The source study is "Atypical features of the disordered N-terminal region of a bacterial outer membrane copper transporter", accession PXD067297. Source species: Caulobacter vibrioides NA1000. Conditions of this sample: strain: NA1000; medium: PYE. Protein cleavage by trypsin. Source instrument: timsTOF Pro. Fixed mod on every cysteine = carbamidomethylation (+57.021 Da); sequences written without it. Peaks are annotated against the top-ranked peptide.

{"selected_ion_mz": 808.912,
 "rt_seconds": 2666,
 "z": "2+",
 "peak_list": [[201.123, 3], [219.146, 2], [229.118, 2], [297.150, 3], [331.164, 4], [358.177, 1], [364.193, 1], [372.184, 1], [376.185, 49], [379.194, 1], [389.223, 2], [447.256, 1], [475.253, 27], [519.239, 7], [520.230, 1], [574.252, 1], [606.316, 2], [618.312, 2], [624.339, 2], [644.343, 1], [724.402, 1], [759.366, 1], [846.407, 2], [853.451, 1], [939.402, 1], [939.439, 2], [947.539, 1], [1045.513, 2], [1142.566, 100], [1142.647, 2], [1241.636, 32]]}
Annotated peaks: 1142.566 y10; 1241.636 y11; 376.185 b3; 475.253 b4; 358.177 b3-H2O; 219.146 a2; 201.123 internal VE-CO; 229.118 internal VE
Matches:
  FVEVFFTSMTGVPR - 60%
Observed mass: 1615.809 Da